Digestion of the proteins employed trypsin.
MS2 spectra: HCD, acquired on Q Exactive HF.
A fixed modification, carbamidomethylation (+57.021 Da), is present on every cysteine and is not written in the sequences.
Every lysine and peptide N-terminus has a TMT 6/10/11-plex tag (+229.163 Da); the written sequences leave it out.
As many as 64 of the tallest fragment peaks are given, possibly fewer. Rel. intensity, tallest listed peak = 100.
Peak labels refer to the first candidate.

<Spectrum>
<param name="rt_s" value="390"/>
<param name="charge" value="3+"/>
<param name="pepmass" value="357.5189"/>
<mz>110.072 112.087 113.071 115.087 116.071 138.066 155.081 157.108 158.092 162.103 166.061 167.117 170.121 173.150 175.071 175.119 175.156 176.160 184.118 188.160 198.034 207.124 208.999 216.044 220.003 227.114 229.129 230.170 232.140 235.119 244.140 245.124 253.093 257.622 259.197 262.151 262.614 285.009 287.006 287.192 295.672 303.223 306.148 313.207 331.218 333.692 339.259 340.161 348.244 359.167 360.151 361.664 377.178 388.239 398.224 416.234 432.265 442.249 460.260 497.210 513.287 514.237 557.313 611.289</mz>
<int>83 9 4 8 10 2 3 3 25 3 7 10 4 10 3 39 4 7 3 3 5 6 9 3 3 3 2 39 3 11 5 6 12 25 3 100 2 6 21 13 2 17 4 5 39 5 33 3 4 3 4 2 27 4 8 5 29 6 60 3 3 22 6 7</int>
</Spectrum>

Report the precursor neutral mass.
From (m/z − 1.00728) × 3 we get 1069.535 Da.

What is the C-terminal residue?
Arginine (R)

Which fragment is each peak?
110.072 [immonium H]; 112.087 [immonium R-NH3]; 157.108 [y1-H2O]; 158.092 [y1-NH3]; 175.119 [y1]; 207.124 [int. PH-CO]; 230.170 [tag ion]; 235.119 [int. PH]; 244.140 [y2-H2O]; 245.124 [y2-NH3]; 253.093 [int. HD]; 257.622 [y4++]; 262.151 [y2]; 303.223 [a1]; 306.148 [y5++]; 331.218 [b1]; 359.167 [y3-H2O]; 360.151 [y3-NH3]; 361.664 [y6-H2O++]; 377.178 [y3]; 432.265 [a2]; 442.249 [b2-H2O]; 460.260 [b2]; 497.210 [y4-NH3]; 514.237 [y4]; 557.313 [b3]; 611.289 [y5]

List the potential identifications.
TEPHDSR - 99%

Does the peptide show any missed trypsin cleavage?
It has none.

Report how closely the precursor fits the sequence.
Referenced to the computed m/z of 357.5191, the error is -0.6 ppm.